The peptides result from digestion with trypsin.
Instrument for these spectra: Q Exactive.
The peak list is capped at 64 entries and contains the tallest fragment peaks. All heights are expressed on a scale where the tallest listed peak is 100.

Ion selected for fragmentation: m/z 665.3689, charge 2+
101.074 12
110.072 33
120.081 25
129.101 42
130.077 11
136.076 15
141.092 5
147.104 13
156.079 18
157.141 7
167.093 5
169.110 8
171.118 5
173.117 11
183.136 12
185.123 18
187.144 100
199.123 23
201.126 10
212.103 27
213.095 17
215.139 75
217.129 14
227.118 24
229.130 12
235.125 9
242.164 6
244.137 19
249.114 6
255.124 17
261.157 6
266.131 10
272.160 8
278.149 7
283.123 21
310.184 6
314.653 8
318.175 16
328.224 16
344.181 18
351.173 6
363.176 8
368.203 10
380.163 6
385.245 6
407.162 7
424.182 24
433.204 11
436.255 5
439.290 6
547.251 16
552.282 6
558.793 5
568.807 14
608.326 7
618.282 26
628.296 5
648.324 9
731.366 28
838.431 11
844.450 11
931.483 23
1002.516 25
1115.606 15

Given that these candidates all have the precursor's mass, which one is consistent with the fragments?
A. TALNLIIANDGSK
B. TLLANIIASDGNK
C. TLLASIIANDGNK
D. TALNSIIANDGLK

The answer is C. Totals of matched b and y ions: 0 for A, 8 for B, 12 for C and 0 for D.

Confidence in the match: 99%
Explained peaks: 129.101 -> y1-H2O, 187.144 -> a2, 215.139 -> b2, 261.157 -> y2, 272.160 -> int LAS, 318.175 -> y3, 328.224 -> b3, 385.245 -> int LLAS, 433.204 -> y4, 547.251 -> y5, 618.282 -> y6, 731.366 -> y7, 844.450 -> y8, 931.483 -> y9, 1002.516 -> y10, 1115.606 -> y11